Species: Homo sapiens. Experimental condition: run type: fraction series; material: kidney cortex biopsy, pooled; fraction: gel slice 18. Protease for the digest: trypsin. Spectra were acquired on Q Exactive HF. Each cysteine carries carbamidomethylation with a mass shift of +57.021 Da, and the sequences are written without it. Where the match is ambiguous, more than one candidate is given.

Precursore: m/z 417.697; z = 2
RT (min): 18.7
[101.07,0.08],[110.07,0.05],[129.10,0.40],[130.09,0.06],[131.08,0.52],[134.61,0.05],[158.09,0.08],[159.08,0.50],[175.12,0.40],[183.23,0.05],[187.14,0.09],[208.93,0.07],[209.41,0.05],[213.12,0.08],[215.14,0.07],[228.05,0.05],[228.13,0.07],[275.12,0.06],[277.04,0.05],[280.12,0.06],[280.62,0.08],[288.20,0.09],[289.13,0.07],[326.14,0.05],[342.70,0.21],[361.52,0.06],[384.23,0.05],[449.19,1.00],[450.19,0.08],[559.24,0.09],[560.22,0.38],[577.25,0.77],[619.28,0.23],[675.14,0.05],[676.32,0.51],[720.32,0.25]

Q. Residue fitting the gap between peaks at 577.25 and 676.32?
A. Observed difference: 99.07. Matching residue: valine (V). Residue mass: 99.07.

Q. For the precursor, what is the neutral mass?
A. Take the m/z, subtract 1.00728, multiply what remains by 2, and you get 833.379 Da.

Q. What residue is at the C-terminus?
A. Residue: arginine (R).

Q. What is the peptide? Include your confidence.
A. SAVQGGCR (98%)

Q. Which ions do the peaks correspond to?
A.
m/z 175.12: y_1 +R
m/z 449.19: y_4 +GGC
m/z 577.25: y_5 +Q
m/z 289.13: y_5^2
m/z 676.32: y_6 +V
m/z 159.08: b_2 +SA
m/z 158.09: y_1-NH3
m/z 560.22: y_5-NH3
m/z 280.62: y_5-NH3^2
m/z 131.08: a_2
m/z 228.13: internal VQ
m/z 101.07: immonium Q

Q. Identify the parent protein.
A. Uncharacterized protein MISP3 (MISP3, Q96FF7), residues 133 to 140.

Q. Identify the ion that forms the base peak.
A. m/z: 449.19 | Ion: y_4 | Description: the last 4 residues (GGCR), charge 1+

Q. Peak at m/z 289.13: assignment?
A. You are looking at y_5^2 at m/z 289.13, which corresponds to the last 5 residues (QGGCR), charge 2+.